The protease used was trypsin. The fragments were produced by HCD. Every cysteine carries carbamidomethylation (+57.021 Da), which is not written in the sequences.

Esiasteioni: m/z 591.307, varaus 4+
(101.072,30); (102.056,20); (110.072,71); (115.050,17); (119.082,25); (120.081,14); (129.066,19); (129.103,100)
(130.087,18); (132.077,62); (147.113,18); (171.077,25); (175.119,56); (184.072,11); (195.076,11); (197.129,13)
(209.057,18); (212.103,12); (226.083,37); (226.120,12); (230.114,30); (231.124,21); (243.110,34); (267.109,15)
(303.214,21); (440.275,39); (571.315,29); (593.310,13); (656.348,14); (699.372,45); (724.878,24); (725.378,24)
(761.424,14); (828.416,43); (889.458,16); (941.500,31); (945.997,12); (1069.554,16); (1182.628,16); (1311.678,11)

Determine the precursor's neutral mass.
The calculation (m/z − 1.00728) × 4 returns 2361.199 Da.

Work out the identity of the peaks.
175.12 [y1 +R] | 303.21 [y2 +K] | 440.28 [y3 +H] | 571.32 [y4 +M] | 699.37 [y5 +Q] | 828.42 [y6 +E] | 941.50 [y7 +L] | 1069.55 [y8 +Q] | 1182.63 [y9 +L] | 1311.68 [y10 +E] | 656.35 [y10^2] | 724.88 [y11^2 +H] | 889.46 [y14^2 +SNK] | 593.31 [y14^3] | 946.00 [y15^2 +L] | 243.11 [b2 +NQ] | 226.08 [b2-17] | 212.10 [int(QT-18)] | 230.11 [int(QT)] | 267.11 [int(HE)] | 101.07 [immonium Q] | 102.06 [immonium E] | 110.07 [immonium H] | 725.38 [y11^2+i]

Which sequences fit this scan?
NQTQLSNKHELQLEQMHKR
Posterior probability: 99%

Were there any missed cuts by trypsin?
The peptide has 2, after K8 and K18.

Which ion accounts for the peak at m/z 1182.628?
m/z 1182.628: y9, the last 9 residues (LQLEQMHKR), charge 1+.